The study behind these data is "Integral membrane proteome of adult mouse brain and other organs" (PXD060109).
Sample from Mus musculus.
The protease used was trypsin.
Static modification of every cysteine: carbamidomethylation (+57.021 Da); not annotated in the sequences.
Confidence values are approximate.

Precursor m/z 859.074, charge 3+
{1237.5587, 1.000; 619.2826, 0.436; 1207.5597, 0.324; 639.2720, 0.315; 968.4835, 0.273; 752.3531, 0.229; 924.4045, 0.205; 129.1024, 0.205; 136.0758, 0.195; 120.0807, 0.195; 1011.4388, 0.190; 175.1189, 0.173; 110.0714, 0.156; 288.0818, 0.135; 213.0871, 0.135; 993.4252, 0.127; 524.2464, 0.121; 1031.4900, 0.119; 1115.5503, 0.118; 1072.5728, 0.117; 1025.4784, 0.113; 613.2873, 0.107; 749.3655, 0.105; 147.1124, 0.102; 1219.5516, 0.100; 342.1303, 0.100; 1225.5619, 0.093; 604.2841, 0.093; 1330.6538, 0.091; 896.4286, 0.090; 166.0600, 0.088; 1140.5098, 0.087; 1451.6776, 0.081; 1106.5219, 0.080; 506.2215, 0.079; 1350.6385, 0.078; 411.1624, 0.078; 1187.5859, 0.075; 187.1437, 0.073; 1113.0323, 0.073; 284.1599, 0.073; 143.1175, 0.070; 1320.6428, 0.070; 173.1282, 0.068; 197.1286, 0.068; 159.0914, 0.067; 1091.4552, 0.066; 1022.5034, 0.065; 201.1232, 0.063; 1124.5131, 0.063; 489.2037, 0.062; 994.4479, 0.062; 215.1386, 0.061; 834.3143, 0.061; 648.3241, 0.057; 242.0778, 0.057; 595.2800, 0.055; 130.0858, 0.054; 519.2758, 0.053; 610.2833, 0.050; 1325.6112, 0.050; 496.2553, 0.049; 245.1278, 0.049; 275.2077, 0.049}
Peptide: (+27.99)-HSTGIDIGDSLTIPDEFTEDEKK, very weak, 35%; HS(+27.99)TGIDIGDSLTIPDEFTEDEKK, very weak, 25%; HST(+27.99)GIDIGDSLTIPDEFTEDEKK, very weak, 15%
Peak assignments under the best match:
- H immonium, 110.07
- F immonium, 120.08
- y1-H2O, 129.10
- y1-NH3, 130.09
- y1, 147.11
- b1, 166.06
- SL-CO internal, 173.13
- LT-CO internal, 187.14
- LT-H2O internal, 197.13
- SL internal, 201.12
- PD internal, 213.09
- LT internal, 215.14
- y2, 275.21
- PDE internal, 342.13
- b4, 411.16
- b10^2, 506.22
- y4, 519.28
- b5, 524.25
- b12-H2O^2, 604.28
- y10-H2O^2, 610.28
- b12^2, 613.29
- y10^2, 619.28
- b6, 639.27
- y5, 648.32
- y6, 749.37
- b7, 752.35
- y7, 896.43
- b9, 924.40
- b10-H2O, 993.43
- b10, 1011.44
- y8, 1025.48
- b11-H2O, 1106.52
- b11, 1124.51
- y9, 1140.51
- b12-H2O, 1207.56
- y10-H2O, 1219.55
- b12, 1225.56
- y10, 1237.56
- b13-H2O, 1320.64
- y11, 1350.64
- y12, 1451.68